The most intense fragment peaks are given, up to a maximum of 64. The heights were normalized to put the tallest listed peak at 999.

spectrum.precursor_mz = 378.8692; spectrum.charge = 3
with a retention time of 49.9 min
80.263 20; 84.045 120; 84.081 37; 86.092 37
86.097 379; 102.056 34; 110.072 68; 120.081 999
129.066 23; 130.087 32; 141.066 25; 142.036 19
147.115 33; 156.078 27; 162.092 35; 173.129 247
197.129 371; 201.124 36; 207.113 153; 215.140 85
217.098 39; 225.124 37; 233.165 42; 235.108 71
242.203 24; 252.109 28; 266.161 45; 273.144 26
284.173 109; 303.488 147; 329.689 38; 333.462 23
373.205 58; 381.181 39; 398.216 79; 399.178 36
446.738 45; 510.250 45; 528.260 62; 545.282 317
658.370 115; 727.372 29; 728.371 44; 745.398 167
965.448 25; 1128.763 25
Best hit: ELFSLFNHK, high
Modifications: none
Calculated mass: 1133.5869 Da
Backbone bonds with an ion: 7 of 8
Organism: Drosophila melanogaster
Observed mass: 1133.586 Da
Order not fixed by the main ion series: E1-L2
What each peak is:
80.263 20 <unassigned>; 84.045 120 <imm. E-H2O>; 84.081 37 <imm. K-NH3>; 86.092 37 <unassigned>
86.097 379 <imm. L/I>; 102.056 34 <a1>; 110.072 68 <imm. H>; 120.081 999 <imm. F>
129.066 23 <unassigned>; 130.087 32 <y1-NH3>; 141.066 25 <unassigned>; 142.036 19 <unassigned>
147.115 33 <y1>; 156.078 27 <unassigned>; 162.092 35 <unassigned>; 173.129 247 <internal SL-CO>
197.129 371 <unassigned>; 201.124 36 <internal SL>; 207.113 153 <internal FS-CO>; 215.140 85 <a2>
217.098 39 <internal FS-H2O>; 225.124 37 <b2-H2O>; 233.165 42 <unassigned>; 235.108 71 <internal FS>
242.203 24 <unassigned>; 252.109 28 <internal NH>; 266.161 45 <y2-H2O>; 273.144 26 <y4++>
284.173 109 <y2>; 303.488 147 <unassigned>; 329.689 38 <y5++>; 333.462 23 <unassigned>
373.205 58 <y6++>; 381.181 39 <unassigned>; 398.216 79 <y3>; 399.178 36 <internal FNH>
446.738 45 <y7++>; 510.250 45 <unassigned>; 528.260 62 <y4-NH3>; 545.282 317 <y4>
658.370 115 <y5>; 727.372 29 <unassigned>; 728.371 44 <y6-NH3>; 745.398 167 <y6>
965.448 25 <unassigned>; 1128.763 25 <unassigned>

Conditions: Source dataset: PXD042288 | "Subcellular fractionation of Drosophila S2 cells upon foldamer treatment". Sample origin: Drosophila melanogaster. Conditions of this sample: material: cultured cells; medium: Schneider's Drosophila medium; time: 48 h. Proteins were digested with trypsin. Fragmentation by HCD; spectra measured on Q Exactive HF.